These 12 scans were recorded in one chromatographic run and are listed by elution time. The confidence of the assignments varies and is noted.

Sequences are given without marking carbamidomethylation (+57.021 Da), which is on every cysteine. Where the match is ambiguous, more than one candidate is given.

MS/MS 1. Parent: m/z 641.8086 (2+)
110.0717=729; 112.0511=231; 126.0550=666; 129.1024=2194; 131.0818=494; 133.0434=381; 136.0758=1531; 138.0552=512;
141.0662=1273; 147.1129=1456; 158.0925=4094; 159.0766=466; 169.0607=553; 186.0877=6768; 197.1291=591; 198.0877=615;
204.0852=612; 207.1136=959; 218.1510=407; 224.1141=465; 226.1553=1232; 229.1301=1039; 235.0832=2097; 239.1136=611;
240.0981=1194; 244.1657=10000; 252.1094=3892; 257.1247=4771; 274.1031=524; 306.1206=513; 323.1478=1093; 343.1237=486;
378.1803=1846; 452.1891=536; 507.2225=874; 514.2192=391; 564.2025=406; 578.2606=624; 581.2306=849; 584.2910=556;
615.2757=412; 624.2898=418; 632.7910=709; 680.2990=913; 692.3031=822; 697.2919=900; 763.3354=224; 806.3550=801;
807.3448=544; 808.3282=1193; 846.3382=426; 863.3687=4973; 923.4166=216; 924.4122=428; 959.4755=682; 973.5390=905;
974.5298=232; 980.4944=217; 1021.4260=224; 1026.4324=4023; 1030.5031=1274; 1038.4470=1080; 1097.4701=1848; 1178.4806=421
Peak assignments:
y1 147.11
y2 244.17
y9 959.48
y10 1030.50
y11²⁺ 584.29
b2 252.11
b3 323.15
b4 452.19
b5 581.23
b6 680.30
b9 923.42
b10 1038.45
y1-H2O 129.10
y2-H2O 226.16
b2-NH3 235.08
b3-NH3 306.12
b5-NH3 564.20
b7-H2O 763.34
b10-NH3 1021.43
a2 224.11
p-NH3²⁺ 632.79
Imm-H 110.07
b9 iso1 924.41
Best match: NHAEEVTAADPK selected as M+1
How sure: 99%
Chemical formula: C53H84N16O21
Matched intensity: 39%
From protein: Phosphatase 1 regulatory subunit (GL50803_0011885, A8B2R0)

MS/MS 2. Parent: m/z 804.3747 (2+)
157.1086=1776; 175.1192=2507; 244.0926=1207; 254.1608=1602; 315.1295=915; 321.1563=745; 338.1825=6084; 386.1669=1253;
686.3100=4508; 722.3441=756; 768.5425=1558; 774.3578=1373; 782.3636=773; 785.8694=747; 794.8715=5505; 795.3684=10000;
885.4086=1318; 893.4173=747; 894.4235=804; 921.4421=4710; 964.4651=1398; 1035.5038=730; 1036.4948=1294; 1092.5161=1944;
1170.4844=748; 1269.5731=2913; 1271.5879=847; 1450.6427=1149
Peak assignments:
y8 893.42
y9 964.47
y10 1035.50
y11 1092.52
b3 244.09
b4 315.13
b5 386.17
b11 885.41
y7-H2O 774.36
y8 iso1 894.42
Best match: GADAAQGAATAQESETK selected as M+2
How sure: 99%
Chemical formula: C63H104N20O29
Matched intensity: 20%
From protein: Kinase, ULK (GL50803_00103838, A8B963)
Apparently also in the isolation window: RPSTEDAQPSAEYR/2 at m/z 803.88, with y1 175.12, b2 254.16, y2 338.18, b6 686.31, y6 722.34, y8 921.44, b12 1269.57, y13 1450.64

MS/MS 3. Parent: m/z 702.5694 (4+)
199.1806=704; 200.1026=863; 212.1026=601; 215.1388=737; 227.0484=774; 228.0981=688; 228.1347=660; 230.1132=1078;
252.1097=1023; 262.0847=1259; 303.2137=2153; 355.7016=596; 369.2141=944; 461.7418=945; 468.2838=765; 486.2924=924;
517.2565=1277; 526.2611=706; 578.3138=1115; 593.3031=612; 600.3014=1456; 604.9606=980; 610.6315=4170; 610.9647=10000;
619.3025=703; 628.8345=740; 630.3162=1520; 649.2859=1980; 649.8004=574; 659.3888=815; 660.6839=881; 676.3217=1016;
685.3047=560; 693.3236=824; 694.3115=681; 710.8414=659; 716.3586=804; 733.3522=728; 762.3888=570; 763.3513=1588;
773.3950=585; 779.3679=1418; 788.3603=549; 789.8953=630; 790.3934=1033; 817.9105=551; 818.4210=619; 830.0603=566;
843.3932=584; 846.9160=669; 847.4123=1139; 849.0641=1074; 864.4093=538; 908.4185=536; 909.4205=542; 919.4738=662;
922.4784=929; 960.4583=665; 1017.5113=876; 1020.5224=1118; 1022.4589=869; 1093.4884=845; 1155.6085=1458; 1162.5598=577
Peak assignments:
y2 303.21
y5 659.39
y10 1155.61
y10²⁺ 578.31
y11²⁺ 628.83
y21³⁺ 830.06
y22³⁺ 849.06
b2 262.08
Best match: TCGPNDQTCLDCKTPGENVQLDKR selected as M+1
How sure: 85%
Chemical formula: C111H184N36O43S3
Matched intensity: 13%

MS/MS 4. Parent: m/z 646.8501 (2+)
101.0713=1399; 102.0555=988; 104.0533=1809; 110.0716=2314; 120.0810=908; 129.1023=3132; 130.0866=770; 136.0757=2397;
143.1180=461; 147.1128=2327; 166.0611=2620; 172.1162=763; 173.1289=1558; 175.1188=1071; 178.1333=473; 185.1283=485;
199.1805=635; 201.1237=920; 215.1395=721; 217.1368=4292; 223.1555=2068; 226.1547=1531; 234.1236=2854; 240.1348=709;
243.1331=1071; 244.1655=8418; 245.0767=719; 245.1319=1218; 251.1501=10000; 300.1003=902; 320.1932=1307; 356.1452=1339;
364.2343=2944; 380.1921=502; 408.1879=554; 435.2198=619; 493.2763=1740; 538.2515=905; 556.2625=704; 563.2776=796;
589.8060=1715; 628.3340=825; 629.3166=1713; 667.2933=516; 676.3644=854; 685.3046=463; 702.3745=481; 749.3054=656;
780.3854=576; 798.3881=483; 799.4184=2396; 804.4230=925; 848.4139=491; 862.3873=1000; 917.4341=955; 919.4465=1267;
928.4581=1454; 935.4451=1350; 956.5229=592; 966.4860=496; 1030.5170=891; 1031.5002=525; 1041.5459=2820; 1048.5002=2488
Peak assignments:
y1 147.11
y2 244.17
y7 799.42
y8 928.46
y9 1041.55
y10²⁺ 589.81
b2 251.15
b3 364.23
b4 493.28
b7 848.41
b8 935.45
y1-H2O 129.10
y1-NH3 130.09
y2-H2O 226.15
b8-H2O 917.43
b9-H2O 1030.52
a2 223.16
internal-SI-CO 173.13
internal-SI 201.12
internal-LE-CO 215.14
internal-LE 243.13
internal-EPE 356.15
internal-HLE 380.19
internal-PEESI 556.26
Imm-E 102.06
Imm-H 110.07
Best match: LHLEPEESIPK selected as M+1
How sure: 99%
Chemical formula: C58H94N14O19
Matched intensity: 57%
From protein: Uncharacterized protein (GL50803_0010698, A8BD37)

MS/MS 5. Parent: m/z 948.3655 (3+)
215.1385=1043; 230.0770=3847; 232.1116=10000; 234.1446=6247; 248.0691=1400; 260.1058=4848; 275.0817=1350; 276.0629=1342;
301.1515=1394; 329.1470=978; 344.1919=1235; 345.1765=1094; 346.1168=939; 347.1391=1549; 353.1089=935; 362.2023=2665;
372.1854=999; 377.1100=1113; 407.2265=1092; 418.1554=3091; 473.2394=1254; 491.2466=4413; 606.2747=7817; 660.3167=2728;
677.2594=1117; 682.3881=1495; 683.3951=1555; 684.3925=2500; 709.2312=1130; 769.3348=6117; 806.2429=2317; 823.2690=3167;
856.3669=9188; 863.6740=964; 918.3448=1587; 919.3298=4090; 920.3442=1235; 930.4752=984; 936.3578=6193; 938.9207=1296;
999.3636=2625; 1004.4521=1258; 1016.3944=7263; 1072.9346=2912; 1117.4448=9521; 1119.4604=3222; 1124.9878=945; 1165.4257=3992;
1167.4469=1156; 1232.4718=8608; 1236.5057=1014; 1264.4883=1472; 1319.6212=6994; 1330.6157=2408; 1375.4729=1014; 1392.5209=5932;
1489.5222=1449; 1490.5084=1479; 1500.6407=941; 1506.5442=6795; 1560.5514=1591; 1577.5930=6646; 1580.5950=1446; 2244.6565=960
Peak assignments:
y2 234.14
y3 362.20
y4 491.25
y5 606.27
y6 769.33
y7 856.37
y8 1016.39
y9 1117.44
y10 1232.47
y11 1392.52
y12 1506.54
y13 1577.59
b2 260.11
b3 347.14
b6 709.23
b7 823.27
b8 936.36
b11 1165.43
b12 1264.49
y3-H2O 344.19
y3-NH3 345.18
y4-H2O 473.24
y8-NH3 999.36
y11-NH3 1375.47
y12-NH3 1489.52
y13-NH3 1560.55
b7-NH3 806.24
b8-H2O 918.34
b8-NH3 919.33
a2 232.11
internal-DN 230.08
internal-SC 248.07
internal-NC 275.08
internal-CD 276.06
internal-N[Deamidated]GGV 329.15
internal-ANC 346.12
internal-CDT 377.11
Best match: CVSCSDNLN[Deamidated]GGVANCDTCSYDEQSK selected as M+2
How sure: 90%
Chemical formula: C108H169N33O49S4
Matched intensity: 75%

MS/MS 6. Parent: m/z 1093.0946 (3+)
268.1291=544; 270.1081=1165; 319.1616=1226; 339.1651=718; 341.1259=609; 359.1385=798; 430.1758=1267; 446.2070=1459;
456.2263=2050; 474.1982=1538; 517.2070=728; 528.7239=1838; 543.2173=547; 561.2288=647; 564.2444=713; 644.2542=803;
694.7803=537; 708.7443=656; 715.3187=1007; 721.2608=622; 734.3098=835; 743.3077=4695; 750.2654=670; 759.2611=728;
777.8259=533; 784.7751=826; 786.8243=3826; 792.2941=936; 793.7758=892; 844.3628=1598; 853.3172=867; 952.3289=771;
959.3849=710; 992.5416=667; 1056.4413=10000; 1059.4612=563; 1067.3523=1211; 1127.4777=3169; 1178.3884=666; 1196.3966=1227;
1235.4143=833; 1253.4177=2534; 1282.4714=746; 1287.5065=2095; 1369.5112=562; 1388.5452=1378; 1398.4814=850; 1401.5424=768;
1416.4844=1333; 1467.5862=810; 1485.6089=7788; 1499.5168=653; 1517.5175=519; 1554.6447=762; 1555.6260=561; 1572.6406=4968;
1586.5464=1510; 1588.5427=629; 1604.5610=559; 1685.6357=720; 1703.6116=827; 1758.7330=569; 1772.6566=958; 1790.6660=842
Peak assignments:
y3 319.16
y6 715.32
y7 844.36
y8 959.38
y9 1056.44
y9²⁺ 528.72
y10 1127.48
y10²⁺ 564.24
y11 1287.51
y11²⁺ 644.25
y12 1388.55
y12²⁺ 694.78
y13 1485.61
y13²⁺ 743.31
y14 1572.64
y14²⁺ 786.82
y16 1758.73
y25²⁺ 1401.54
b3 270.11
b5 474.20
b6 561.23
b7 721.26
b8 792.29
b9 952.33
b10 1067.35
b11 1196.40
b12 1253.42
b13 1416.48
b14 1517.52
b15 1604.56
b16 1703.61
b17 1790.67
y13-H2O 1467.59
y13-H2O²⁺ 734.31
y14-H2O 1554.64
y14-NH3 1555.63
y14-H2O²⁺ 777.83
b6-H2O 543.22
b11-H2O 1178.39
b12-H2O 1235.41
b13-H2O 1398.48
b14-H2O 1499.52
b15-H2O 1586.55
b16-H2O 1685.64
b17-H2O 1772.66
internal-PTC-H2O 341.13
internal-PTC 359.14
internal-PTCA 430.18
Best match: PGDGFSCACDEGYTSVSPTCAPDECVHDGK selected as M+2
How sure: 50%
Alternatives: GPDGFSCACDEGYTSVSPTCAPDECVHDGK selected as M+2 25%

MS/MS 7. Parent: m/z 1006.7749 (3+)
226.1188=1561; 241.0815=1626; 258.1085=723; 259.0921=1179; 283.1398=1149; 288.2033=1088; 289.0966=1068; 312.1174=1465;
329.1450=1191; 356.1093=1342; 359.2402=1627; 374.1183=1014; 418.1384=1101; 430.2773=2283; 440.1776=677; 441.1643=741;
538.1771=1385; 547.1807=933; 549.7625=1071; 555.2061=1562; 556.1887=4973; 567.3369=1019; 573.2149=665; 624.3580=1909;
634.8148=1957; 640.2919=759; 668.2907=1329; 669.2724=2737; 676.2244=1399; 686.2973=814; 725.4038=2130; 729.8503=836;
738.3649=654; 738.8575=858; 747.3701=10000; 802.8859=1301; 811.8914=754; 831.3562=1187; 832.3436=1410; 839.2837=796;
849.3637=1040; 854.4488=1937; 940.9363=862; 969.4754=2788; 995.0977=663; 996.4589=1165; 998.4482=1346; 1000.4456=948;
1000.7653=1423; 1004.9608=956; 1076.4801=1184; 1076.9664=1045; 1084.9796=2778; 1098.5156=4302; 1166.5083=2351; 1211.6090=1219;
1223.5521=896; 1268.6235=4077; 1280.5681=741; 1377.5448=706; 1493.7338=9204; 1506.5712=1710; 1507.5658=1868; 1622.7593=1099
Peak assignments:
y2 288.20
y3 359.24
y4 430.28
y5 567.34
y6 624.36
y7 725.40
y8 854.45
y9 969.48
y10 1098.52
y10²⁺ 549.76
y11 1211.61
y12 1268.62
y12²⁺ 634.81
y14 1493.73
y14²⁺ 747.37
y15²⁺ 811.89
y17²⁺ 940.94
y18²⁺ 1004.96
y19²⁺ 1084.98
y20²⁺ 1166.51
y22²⁺ 1280.57
b3 329.15
b5 573.21
b6 686.30
b7 849.36
y14-H2O²⁺ 738.36
y14-NH3²⁺ 738.86
y15-H2O²⁺ 802.89
y18-NH3²⁺ 996.46
b3-NH3 312.12
b4-H2O 440.18
b4-NH3 441.16
b5-H2O 555.21
b5-NH3 556.19
b6-H2O 668.29
b6-NH3 669.27
b7-H2O 831.36
b7-NH3 832.34
b12-H2O 1506.57
b12-NH3 1507.57
p-H2O³⁺ 1000.45
p-NH3³⁺ 1000.77
internal-PQ 226.12
internal-EE-H2O 241.08
internal-QE 258.11
internal-EE 259.09
internal-PQG 283.14
internal-CQ 289.10
internal-EED-H2O 356.11
internal-EED 374.12
internal-CQE 418.14
internal-CQEE 547.18
internal-PQGLED 640.29
Best match: QAEEDLYCQEEEPQGLEDETGHAALR selected as M+1
How sure: 98%
Chemical formula: C124H189N35O51S
Matched intensity: 90%
From protein: PX domain-containing protein (GL50803_0042357, A8B322)

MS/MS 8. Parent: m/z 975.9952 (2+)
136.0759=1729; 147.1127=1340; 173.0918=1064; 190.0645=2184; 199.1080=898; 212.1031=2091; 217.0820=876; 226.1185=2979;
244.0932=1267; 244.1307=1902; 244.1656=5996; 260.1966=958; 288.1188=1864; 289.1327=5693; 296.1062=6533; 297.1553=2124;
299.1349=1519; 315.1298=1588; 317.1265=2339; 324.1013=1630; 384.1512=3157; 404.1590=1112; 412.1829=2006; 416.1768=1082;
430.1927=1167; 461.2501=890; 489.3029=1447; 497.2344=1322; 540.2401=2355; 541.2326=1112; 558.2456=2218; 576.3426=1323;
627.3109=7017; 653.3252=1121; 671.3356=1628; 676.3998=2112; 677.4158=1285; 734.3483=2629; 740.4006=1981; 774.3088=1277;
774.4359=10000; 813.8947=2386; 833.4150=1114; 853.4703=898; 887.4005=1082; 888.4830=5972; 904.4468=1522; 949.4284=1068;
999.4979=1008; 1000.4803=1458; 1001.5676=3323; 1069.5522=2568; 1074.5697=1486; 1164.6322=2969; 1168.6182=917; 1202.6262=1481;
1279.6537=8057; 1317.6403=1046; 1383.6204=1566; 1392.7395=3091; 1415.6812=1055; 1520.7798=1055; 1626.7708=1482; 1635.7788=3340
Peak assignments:
y1 147.11
y2 260.20
y4 489.30
y5 576.34
y7 774.44
y8 888.48
y9 1001.57
y10 1164.63
y11 1279.65
y12 1392.74
y13 1520.78
y16²⁺ 904.45
b3 244.13
b5 430.19
b6 558.25
b7 671.34
b9 949.43
b3-H2O 226.12
b4-H2O 297.16
b5-H2O 412.18
b6-H2O 540.24
b6-NH3 541.23
b7-H2O 653.33
internal-AT 173.09
internal-PT 199.11
internal-NP 212.10
internal-DQ 244.09
internal-TAD 288.12
internal-ADQ 315.13
internal-TADQ 416.18
Imm-Y 136.08
Best match: AATADQIDYLNPTSTQIK selected as M+1
How sure: 99%
Chemical formula: C84H136N22O31
Matched intensity: 50%
From protein: Uncharacterized protein (GL50803_0017375, A8BRD5)

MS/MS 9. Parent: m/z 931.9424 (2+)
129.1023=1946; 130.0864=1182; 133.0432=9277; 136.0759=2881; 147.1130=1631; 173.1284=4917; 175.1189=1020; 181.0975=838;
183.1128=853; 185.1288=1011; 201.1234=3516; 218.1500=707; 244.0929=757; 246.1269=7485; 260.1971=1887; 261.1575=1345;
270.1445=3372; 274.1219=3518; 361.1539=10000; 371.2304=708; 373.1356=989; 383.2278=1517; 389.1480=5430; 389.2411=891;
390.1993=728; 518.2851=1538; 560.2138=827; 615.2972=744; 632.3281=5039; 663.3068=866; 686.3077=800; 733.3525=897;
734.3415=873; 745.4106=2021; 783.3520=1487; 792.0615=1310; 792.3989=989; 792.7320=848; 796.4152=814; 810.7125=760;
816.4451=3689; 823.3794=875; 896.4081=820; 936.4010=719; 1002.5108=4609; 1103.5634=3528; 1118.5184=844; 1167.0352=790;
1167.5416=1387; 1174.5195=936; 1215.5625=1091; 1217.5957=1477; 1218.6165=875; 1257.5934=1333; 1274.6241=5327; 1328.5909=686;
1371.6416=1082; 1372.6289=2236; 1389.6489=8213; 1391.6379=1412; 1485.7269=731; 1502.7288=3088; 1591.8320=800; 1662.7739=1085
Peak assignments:
y1 147.11
y2 260.20
y3 389.24
y4 518.29
y5 632.33
y6 745.41
y7 816.45
y9 1002.51
y10 1103.56
y11 1217.60
y12 1274.62
y13 1389.65
y14 1502.73
y15 1662.77
b2 201.12
b3 361.15
y1-H2O 129.10
y1-NH3 130.09
y3-H2O 371.23
y5-NH3 615.30
y12-NH3 1257.59
y13-H2O 1371.64
y13-NH3 1372.63
y15-NH3²⁺ 823.38
b2-H2O 183.11
b13-NH3 1328.59
a2 173.13
internal-AI 185.13
internal-NE 244.09
internal-IC-CO 246.13
internal-IC 274.12
internal-NEE 373.14
internal-CID 389.15
Imm-C(cam) 133.04
Best match: SICIDGNTADAINEEIK
How sure: 99%
Chemical formula: C76H127N21O31S
Matched intensity: 76%
From protein: Uncharacterized protein (GL50803_0016353, A8B686)

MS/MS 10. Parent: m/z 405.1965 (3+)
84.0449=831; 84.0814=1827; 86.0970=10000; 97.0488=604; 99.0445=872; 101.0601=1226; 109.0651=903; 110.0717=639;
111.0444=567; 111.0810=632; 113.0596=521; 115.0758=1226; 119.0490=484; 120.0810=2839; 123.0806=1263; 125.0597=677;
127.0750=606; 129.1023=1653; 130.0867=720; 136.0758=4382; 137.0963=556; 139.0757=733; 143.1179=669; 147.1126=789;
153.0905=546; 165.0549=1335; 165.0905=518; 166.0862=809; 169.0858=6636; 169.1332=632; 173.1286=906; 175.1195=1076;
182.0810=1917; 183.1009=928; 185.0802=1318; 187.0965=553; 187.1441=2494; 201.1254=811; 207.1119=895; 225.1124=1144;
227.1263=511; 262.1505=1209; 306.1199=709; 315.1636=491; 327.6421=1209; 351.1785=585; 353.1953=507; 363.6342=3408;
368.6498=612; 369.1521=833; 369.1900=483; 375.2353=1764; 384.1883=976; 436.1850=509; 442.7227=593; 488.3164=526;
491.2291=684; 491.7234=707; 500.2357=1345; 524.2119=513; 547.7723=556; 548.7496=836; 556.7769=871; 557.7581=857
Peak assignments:
y1 175.12
y2 262.15
y3 375.24
y4 488.32
y10²⁺ 557.76
y10-H2O²⁺ 548.75
Imm-L/I 86.10
Best match: VSSALDDILSR, carrying a calcium ion in place of two protons (+37.947 Da) at an undetermined site
How sure: 60%

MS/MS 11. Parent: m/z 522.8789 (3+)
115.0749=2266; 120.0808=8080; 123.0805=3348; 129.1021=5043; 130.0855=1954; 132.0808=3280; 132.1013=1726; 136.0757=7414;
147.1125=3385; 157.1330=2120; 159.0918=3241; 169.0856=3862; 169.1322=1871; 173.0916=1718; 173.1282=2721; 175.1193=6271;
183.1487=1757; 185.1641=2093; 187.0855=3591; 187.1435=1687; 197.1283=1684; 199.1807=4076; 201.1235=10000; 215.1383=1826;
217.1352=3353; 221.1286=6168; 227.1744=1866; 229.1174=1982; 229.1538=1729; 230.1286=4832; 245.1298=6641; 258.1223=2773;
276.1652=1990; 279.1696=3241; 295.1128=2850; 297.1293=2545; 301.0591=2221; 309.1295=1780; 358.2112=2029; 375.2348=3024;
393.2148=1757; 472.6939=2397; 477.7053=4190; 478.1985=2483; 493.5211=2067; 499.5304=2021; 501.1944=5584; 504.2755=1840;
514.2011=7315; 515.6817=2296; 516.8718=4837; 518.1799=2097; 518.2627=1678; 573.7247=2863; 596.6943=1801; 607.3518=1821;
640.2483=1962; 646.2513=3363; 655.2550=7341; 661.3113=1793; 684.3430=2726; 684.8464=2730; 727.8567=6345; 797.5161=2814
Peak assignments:
y1 175.12
y3 375.23
y4 504.28
y7²⁺ 472.69
y9²⁺ 573.72
y10²⁺ 655.26
b2 258.12
y3-NH3 358.21
y10-H2O²⁺ 646.25
a2 230.13
p-H2O³⁺ 516.87
Imm-Y 136.08
Imm-W 159.09
Best match: AWYSDICEEISR plus a calcium ion in place of two protons (+37.947 Da), site not determined
How sure: 90%
From protein: Ankyrin repeat protein 1 (GL50803_0014859, A8B5K6)

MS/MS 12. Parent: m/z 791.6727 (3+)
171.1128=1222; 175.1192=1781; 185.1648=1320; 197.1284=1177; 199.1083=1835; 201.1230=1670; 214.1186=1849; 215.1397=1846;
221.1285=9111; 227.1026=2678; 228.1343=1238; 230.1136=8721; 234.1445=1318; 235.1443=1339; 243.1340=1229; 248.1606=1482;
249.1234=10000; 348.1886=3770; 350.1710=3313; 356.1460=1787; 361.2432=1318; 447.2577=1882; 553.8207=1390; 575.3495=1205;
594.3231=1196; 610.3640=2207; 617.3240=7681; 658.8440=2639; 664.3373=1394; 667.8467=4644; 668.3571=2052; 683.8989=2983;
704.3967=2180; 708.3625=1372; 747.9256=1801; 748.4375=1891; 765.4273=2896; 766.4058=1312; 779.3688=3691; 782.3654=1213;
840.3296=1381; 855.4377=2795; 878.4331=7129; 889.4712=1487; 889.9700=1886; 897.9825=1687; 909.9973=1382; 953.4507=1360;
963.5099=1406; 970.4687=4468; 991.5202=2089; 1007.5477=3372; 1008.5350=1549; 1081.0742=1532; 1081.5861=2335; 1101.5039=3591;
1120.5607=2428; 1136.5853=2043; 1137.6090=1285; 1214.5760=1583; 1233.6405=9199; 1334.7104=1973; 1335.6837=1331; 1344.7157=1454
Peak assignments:
y2 234.14
y3 348.19
y4 447.26
y5 594.32
y6 708.36
y7 855.44
y8 970.47
y9 1101.50
y10 1214.58
b2 249.12
b8 840.33
y8-NH3 953.45
a2 221.13
Best match: FTCTSGEGASCLMDFNFVNSK selected as M+1
How sure: 99%
Chemical formula: C100H150N26O35S3
Matched intensity: 26%
From protein: Uncharacterized protein (GL50803_0087519, A0A644F557)

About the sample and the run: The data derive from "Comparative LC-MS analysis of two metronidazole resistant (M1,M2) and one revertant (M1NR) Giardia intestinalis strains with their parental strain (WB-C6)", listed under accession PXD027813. The sample material stems from Giardia lamblia ATCC 50803. Sample details: material: trophozoite cells; medium: TYI-S-33; strain: WB-C6; genotype: parental, metronidazole sensitive. Protease for the digest: trypsin. These are HCD spectra acquired on Q Exactive Plus.